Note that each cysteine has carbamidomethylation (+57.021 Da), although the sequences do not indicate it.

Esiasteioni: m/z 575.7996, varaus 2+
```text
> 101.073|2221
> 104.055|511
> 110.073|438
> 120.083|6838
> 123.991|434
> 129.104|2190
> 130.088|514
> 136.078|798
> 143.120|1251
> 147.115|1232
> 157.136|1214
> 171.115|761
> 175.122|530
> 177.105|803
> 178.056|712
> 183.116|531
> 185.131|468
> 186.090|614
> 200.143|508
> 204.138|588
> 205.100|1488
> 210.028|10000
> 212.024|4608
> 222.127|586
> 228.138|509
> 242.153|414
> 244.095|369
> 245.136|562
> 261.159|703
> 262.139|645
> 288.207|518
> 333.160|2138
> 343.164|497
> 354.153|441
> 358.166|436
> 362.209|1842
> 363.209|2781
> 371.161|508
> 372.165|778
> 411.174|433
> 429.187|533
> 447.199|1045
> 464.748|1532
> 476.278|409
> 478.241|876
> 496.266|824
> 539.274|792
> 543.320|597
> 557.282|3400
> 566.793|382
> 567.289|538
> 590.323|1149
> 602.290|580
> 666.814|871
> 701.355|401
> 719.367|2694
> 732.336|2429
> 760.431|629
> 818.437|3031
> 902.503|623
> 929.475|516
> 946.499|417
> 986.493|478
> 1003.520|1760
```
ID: FGQVENITDK - 99%
Modifications: none; Formula: C50H79N13O18; Error: +15.7 ppm; Matched intensity: 39%; Bonds covered: 7 of 9; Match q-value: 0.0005; Residues whose order the peaks leave open: I7-D9
Interpreted peaks: Q immonium at 101.073 | F immonium at 120.083 | y1-H2O at 129.104 | y1-NH3 at 130.088 | y1 at 147.115 | a2 at 177.105 | b2 at 205.100 | b3 at 333.160 | internal VEN at 343.164 | y8-H2O++ at 464.748 | y4 at 476.278 | precursor-H2O++ at 566.793 | precursor-NH3++ at 567.289 | y5 at 590.323 | y6-H2O at 701.355 | y6 at 719.367 | y7 at 818.437 | y8-NH3 at 929.475 | y8 at 946.499 | y9-NH3 at 986.493 | y9 at 1003.520

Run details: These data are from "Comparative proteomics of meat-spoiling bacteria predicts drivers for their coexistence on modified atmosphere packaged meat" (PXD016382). Conditions of this sample: material: bacterial cells; medium: meat simulation medium; time: exponential growth phase. Digest: trypsin. The fragmentation method was HCD, and the measurements were made on Q Exactive HF-X.